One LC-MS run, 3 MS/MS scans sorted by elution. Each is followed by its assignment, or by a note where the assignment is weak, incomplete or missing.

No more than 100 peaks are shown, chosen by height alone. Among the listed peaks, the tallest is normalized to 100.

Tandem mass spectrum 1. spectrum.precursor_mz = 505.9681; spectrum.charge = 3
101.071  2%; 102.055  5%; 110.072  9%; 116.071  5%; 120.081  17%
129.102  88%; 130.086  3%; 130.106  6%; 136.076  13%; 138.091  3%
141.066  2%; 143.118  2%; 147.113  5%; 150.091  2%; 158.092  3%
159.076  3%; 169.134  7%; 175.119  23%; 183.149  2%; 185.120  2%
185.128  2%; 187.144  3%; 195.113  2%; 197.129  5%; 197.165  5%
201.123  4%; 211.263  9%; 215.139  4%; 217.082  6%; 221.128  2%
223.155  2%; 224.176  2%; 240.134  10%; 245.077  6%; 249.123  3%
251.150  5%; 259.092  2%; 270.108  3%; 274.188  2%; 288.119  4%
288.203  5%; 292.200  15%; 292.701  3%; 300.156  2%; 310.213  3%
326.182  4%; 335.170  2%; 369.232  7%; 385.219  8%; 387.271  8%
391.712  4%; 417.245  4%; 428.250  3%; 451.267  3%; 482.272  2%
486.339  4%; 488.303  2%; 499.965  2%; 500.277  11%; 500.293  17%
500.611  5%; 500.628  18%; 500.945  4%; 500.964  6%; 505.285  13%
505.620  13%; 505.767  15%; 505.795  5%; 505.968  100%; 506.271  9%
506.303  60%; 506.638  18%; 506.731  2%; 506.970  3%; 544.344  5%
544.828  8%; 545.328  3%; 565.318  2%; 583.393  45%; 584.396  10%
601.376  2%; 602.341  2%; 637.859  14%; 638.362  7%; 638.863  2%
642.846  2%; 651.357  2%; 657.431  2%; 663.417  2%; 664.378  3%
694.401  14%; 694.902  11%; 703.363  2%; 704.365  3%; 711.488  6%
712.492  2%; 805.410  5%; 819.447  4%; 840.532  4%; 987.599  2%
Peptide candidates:
  KILFNPESTVVIR	75%
Annotation: 505.968 is parent+++, 506.303 is parent+++ iso1, 175.119 is y(1), 500.628 is parent-NH3+++ iso1, 506.638 is parent+++ iso2, 500.293 is parent-NH3+++, 120.081 is Imm-F, 637.859 is y(11)++, 694.401 is y(12)++, 694.902 is y(12)++ iso1, 387.271 is y(3), 169.134 is b(3)-H2O++, 638.362 is y(11)++ iso1, 500.964 is parent-NH3+++ iso2, 288.203 is y(2), 102.055 is Imm-E, 486.339 is y(4), 158.092 is y(1)-NH3, 506.970 is parent+++ iso3, 638.863 is y(11)++ iso2, 499.965 is parent-H2O+++, 565.318 is b(10)++, 224.176 is b(2)-H2O

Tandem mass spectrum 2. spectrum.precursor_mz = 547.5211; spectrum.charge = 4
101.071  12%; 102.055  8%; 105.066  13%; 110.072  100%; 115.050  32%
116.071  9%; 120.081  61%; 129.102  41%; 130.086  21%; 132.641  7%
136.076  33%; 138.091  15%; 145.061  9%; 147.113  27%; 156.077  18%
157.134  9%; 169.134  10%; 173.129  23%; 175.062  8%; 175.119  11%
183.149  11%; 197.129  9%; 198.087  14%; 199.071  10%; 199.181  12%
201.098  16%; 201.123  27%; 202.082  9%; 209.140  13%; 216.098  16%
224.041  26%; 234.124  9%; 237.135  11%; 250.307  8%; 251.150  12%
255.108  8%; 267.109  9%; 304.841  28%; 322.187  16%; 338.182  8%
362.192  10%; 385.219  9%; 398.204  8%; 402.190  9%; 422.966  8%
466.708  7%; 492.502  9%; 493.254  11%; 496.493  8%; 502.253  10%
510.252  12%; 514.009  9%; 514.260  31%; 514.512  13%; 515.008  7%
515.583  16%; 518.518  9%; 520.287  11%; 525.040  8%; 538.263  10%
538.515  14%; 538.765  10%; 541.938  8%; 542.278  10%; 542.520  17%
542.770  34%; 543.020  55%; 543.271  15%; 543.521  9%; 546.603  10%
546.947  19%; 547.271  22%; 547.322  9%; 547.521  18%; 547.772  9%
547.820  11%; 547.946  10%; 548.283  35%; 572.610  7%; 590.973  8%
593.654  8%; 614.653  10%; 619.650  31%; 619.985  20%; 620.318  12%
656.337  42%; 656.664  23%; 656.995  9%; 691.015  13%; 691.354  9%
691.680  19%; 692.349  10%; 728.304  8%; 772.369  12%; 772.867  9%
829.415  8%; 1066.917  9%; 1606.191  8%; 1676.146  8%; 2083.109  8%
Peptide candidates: unknown

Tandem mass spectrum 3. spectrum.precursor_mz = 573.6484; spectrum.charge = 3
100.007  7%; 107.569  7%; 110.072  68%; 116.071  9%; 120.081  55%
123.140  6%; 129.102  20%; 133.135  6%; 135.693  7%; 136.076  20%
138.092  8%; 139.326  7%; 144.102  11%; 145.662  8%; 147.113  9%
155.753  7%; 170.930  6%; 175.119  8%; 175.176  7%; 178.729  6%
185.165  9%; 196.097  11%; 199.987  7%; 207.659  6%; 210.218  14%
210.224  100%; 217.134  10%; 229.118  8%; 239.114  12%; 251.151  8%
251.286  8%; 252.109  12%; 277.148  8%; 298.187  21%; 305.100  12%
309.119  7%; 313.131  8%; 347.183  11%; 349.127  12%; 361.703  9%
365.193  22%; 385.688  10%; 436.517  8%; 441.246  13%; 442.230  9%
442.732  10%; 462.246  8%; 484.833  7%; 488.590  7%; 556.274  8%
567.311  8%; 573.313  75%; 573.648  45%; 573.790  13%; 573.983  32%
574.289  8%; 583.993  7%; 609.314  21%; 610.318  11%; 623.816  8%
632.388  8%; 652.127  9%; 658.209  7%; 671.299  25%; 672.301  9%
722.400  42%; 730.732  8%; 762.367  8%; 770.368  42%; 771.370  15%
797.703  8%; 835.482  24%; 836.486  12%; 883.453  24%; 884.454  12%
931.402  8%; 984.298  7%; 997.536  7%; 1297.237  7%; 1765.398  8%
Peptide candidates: unknown

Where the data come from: Sample source (organism): Bacillus subtilis subsp. subtilis str. 168. Whole-cell crosslinking mass spectrometry maps protein-protein interactions in Bacillus subtilis. Cells were crosslinked in suspension with the cleavable crosslinker DSSO, lysed, and this dataset covers the cell debris (insoluble) proteome, digested, enriched and fractionated by strong cation exchange and peptide size exclusion chromatography. Interactions were used to validate AlphaFold-Multimer structural models. In-cell DSSO crosslinking, lysis, insoluble debris fraction, tryptic digestion, SCX enrichment/fractionation then peptide SEC; LC-MS/MS on Q Exactive HF with Ultimate 3000 UHPLC. The sample: strain: 168; material: cell debris (insoluble fraction); treatment: in-cell crosslinking with DSSO; fraction: SCX 14. The digest was prepared with trypsin. Mass spectrometer used: Q Exactive HF.